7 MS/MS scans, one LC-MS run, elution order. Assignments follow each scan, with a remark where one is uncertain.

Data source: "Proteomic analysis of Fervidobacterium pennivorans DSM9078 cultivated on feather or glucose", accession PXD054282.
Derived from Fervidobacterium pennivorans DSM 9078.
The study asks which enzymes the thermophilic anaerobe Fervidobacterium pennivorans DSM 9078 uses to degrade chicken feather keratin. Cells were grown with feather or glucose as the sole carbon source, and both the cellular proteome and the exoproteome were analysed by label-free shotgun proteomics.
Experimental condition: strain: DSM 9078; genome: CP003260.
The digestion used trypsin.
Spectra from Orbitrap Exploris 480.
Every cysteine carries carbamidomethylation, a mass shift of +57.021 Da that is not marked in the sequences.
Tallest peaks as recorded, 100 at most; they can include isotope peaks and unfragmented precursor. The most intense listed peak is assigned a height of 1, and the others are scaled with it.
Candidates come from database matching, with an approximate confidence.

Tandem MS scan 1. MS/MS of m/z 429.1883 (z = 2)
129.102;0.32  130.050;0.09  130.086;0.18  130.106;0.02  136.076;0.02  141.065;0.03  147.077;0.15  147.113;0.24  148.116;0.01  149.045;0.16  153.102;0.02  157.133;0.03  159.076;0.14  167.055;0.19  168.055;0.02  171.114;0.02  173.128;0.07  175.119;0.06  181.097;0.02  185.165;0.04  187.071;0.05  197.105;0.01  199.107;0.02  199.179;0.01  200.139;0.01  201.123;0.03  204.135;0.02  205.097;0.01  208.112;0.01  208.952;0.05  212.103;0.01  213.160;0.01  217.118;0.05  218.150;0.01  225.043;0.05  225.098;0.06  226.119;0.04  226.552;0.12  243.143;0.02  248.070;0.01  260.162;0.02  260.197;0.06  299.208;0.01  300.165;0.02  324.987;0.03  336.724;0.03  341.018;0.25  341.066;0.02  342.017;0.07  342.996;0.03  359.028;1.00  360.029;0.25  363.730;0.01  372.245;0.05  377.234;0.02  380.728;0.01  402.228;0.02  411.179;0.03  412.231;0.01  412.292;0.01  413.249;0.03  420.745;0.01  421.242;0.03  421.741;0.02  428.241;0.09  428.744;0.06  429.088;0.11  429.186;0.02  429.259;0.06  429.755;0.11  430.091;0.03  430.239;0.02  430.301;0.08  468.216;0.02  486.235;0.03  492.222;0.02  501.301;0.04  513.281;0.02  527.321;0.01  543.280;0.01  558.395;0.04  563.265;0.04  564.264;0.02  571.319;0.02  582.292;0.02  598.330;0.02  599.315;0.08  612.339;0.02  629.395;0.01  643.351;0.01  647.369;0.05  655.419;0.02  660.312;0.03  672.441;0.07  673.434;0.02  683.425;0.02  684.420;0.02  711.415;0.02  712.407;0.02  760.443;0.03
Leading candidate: unidentified

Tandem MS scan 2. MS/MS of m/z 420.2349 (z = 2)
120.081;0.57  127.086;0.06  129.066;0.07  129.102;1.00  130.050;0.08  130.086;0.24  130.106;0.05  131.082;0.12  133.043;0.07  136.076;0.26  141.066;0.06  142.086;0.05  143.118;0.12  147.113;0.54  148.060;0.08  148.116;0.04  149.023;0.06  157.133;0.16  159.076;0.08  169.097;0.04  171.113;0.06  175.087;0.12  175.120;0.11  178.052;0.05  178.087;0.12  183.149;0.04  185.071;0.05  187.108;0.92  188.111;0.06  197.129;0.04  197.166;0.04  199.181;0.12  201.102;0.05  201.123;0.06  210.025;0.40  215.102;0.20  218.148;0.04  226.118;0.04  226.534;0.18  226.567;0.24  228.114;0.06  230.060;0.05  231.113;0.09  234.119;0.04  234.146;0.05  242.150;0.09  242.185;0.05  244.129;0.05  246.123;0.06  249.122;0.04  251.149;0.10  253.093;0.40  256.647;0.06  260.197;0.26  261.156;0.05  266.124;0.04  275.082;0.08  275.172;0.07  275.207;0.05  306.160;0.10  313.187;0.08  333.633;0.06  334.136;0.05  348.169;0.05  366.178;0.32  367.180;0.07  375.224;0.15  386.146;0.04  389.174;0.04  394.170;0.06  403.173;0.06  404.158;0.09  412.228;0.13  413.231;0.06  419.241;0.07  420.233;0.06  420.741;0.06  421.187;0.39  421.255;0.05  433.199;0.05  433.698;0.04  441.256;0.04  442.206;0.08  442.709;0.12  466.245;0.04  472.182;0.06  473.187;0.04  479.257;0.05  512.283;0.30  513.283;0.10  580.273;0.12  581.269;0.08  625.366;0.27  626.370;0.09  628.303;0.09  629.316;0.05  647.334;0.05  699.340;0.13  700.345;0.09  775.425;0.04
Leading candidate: DVIHDLK (prob. 0.90)
Modifications: none | Molecular formula: C37H62N10O12 | Monoisotopic mass: 838.4549 Da | Matched intensity: 41% | Backbone bonds with an ion: 5 of 6 | Protein: Uncharacterized protein (Ferpe_0214, H9UA22)
Peaks accounted for: 129.102: y1-H2O; 130.086: y1-NH3; 130.106: y1-H2O 13C; 147.113: y1; 148.116: y1 13C; 187.108: a2; 188.111: a2 13C; 215.102: b2; 242.185: y2-H2O; 256.647: y4²⁺; 260.197: y2; 313.187: y5²⁺; 366.178: internal IHD; 367.180: internal IHD 13C; 375.224: y3; 420.233: p²⁺; 512.283: y4; 513.283: y4 13C; 580.273: b5; 625.366: y5; 626.370: y5 13C

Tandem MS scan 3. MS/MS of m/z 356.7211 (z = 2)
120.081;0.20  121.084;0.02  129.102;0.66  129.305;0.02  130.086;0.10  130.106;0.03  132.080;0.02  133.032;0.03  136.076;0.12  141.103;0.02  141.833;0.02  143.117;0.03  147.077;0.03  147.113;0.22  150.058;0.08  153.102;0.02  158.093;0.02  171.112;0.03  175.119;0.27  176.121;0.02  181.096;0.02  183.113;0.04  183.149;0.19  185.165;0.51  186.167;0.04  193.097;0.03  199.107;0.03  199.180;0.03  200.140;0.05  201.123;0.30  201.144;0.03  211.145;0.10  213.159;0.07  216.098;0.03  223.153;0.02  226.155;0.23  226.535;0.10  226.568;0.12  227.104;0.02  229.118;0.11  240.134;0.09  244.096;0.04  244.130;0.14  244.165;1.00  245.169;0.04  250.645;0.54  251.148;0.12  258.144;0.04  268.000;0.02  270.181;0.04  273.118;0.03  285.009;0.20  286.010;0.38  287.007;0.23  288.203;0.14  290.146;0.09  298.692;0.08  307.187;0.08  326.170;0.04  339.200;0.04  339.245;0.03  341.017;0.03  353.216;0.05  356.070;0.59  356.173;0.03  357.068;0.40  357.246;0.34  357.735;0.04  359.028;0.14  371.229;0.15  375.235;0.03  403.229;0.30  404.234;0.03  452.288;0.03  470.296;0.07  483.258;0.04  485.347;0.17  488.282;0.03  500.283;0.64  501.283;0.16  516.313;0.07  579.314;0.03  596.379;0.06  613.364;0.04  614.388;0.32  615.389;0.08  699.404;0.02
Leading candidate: LPAGLNK (prob. 0.35)
Peaks accounted for: 129.102: y1-H2O; 130.086: y1-NH3; 130.106: y1-H2O 13C; 147.113: y1; 183.149: a2; 211.145: b2; 244.130: y2-NH3; 339.200: b4; 452.288: b5

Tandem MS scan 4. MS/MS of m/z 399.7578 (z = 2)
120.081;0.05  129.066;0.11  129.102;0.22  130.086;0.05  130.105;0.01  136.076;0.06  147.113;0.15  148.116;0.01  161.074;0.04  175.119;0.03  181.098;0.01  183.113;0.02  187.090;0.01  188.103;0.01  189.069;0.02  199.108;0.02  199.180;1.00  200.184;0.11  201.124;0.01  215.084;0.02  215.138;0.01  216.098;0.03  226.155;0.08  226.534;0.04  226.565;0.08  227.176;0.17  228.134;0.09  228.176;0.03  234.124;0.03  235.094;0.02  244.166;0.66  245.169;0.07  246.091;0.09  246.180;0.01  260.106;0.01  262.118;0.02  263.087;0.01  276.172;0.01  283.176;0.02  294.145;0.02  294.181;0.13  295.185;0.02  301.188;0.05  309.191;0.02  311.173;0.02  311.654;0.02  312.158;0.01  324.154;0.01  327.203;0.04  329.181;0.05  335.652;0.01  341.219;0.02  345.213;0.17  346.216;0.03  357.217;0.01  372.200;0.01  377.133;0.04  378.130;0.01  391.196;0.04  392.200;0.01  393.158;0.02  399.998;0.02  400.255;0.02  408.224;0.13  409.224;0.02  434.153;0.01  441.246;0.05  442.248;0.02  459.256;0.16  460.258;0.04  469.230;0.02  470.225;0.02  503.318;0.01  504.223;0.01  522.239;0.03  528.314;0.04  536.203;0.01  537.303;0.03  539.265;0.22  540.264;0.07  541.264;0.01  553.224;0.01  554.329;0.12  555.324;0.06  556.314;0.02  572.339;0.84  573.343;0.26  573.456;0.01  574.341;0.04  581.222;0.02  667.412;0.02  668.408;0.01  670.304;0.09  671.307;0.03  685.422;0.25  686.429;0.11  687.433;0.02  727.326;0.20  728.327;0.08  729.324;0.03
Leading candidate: LIINTPK (prob. 0.98)
Modifications: none | Molecular formula: C37H67N9O10 | Monoisotopic mass: 797.5011 Da | Matched intensity: 67% | Backbone bonds with an ion: 6 of 6 | Protein: Uncharacterized protein (Ferpe_0322, H9UAC0)
Peaks accounted for: 129.102: y1-H2O; 130.086: y1-NH3; 130.105: y1-H2O 13C; 147.113: y1; 148.116: y1 13C; 181.098: internal TP-H2O; 188.103: internal NT-CO; 199.108: internal TP; 199.180: a2; 200.184: a2 13C; 216.098: internal NT; 226.155: y2-H2O; 227.176: b2; 228.134: internal IN; 244.166: y2; 245.169: y2 13C; 311.173: internal INT-H2O; 327.203: y3-H2O; 329.181: internal INT; 341.219: internal IIN; 345.213: y3; 346.216: y3 13C; 441.246: y4-H2O; 442.248: y4-H2O 13C; 459.256: y4; 460.258: y4 13C; 554.329: y5-H2O; 572.339: y5; 573.343: y5 13C; 574.341: y5 13C2; 667.412: y6-H2O; 685.422: y6; 686.429: y6 13C; 687.433: y6 13C2
Likely interfering peptide: AGMMNFK, charge 2, m/z 399.69; its peaks: 129.066: b2; 260.106: b3; 294.181: y2; 408.224: y3; 539.265: y4; 670.304: y5; 727.326: y6

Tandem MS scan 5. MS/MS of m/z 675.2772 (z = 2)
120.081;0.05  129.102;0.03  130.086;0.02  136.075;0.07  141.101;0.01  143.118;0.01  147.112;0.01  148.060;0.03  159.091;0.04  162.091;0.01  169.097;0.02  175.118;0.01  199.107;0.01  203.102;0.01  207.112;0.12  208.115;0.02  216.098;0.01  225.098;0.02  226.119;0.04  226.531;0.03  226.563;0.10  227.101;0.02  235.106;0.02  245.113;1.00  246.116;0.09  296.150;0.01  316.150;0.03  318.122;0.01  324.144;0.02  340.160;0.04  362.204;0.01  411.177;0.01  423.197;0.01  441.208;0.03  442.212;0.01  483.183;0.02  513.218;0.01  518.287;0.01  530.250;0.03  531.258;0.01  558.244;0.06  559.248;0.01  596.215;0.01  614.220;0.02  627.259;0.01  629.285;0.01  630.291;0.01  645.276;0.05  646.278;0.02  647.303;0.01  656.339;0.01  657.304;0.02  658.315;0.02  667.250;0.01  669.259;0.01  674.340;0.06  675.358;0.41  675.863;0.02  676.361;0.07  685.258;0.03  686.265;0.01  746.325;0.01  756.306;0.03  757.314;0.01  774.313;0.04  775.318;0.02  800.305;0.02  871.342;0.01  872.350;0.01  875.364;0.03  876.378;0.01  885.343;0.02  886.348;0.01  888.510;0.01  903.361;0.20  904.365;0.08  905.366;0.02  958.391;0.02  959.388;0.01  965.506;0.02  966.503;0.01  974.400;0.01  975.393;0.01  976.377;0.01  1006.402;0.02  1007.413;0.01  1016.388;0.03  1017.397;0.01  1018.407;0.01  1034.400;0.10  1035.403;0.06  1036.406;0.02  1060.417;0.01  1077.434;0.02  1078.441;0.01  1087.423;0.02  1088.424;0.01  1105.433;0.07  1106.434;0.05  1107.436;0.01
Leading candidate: none found

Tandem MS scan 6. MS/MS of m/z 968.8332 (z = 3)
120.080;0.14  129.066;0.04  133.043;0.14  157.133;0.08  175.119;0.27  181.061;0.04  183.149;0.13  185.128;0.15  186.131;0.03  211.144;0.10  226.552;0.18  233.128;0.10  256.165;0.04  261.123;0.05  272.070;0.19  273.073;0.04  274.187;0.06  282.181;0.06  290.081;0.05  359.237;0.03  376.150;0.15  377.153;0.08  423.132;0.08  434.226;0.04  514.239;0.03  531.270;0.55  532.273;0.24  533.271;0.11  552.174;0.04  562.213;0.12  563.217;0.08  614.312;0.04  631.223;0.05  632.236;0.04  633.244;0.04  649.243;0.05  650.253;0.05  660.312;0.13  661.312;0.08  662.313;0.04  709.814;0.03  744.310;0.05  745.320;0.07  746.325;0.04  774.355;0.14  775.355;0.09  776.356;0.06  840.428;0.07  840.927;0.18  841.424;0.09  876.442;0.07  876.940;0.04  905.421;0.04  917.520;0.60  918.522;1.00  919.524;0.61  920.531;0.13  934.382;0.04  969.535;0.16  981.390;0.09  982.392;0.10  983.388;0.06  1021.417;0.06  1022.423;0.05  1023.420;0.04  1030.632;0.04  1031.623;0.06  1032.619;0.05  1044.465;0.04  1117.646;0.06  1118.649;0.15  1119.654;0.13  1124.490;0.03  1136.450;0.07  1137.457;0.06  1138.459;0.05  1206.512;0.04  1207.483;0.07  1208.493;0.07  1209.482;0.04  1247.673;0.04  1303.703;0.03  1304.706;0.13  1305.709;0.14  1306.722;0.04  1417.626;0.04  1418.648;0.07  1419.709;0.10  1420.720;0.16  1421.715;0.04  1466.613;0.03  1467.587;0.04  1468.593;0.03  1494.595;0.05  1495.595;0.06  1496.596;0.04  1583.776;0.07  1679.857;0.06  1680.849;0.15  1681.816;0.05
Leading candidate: no peptide assigned

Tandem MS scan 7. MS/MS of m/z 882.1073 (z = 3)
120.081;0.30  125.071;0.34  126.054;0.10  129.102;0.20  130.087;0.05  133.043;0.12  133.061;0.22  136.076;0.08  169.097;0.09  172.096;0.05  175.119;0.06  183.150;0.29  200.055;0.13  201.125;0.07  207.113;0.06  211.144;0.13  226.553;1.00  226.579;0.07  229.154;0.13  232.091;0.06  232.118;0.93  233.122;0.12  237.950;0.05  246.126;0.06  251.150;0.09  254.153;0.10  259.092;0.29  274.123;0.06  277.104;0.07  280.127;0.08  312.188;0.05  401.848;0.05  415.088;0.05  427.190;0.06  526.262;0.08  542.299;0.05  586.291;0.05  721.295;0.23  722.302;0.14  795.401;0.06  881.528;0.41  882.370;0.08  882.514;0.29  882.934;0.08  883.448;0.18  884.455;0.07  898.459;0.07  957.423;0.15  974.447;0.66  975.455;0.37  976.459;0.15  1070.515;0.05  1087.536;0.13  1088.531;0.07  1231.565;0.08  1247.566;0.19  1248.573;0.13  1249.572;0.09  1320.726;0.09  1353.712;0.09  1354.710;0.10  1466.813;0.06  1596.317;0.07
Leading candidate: unidentified